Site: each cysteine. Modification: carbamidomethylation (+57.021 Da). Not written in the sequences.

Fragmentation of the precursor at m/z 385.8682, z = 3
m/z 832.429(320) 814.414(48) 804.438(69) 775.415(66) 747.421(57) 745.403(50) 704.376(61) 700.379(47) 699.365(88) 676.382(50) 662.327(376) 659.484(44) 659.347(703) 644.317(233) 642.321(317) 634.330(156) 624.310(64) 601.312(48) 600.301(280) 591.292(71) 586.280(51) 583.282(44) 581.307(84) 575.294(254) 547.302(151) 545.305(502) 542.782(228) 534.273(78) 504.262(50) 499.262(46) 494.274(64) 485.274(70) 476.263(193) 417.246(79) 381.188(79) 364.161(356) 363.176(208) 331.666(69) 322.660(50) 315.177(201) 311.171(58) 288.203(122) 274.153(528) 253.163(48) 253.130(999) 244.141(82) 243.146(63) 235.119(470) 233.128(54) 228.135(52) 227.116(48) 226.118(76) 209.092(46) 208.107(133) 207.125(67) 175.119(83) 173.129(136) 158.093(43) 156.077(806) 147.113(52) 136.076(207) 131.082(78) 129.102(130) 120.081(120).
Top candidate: ASRPYSIQPH
Estimated probability: 0.99
Alternative assignments: n/a
Modifications: none | Chemical formula: C51H78N16O15 | Monoisotopic mass: 1154.5833 Da | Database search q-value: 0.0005 | Peptide ends: one end was not made by the enzyme | Order not shown by the fragments: P4-Y5
Marked peaks: 131.082 -> a2+ | 136.076 -> Imm-Y | 156.077 -> y1+ | 158.093 -> b3++ | 226.118 -> internal QP | 235.119 -> y2-H2O+ | 244.141 -> internal SR | 253.130 -> y2+ | 315.177 -> b3+ | 322.660 -> b6-H2O++ | 331.666 -> b6++ | 363.176 -> y3-H2O+ | 364.161 -> y3-NH3+ | 381.188 -> y3+ | 476.263 -> y4-H2O+ | 494.274 -> y4+ | 499.262 -> y8++ | 534.273 -> y9-NH3++ | 542.782 -> y9++ | 547.302 -> a5+ | 575.294 -> b5+ | 581.307 -> y5+ | 634.330 -> a6+ | 644.317 -> b6-H2O+ | 662.327 -> b6+ | 775.415 -> b7+

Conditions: Species sampled: Dicentrarchus labrax. Sample details: material: blood serum. The proteins underwent trypsin digestion. Tandem mass spectra were obtained on Orbitrap Exploris 480.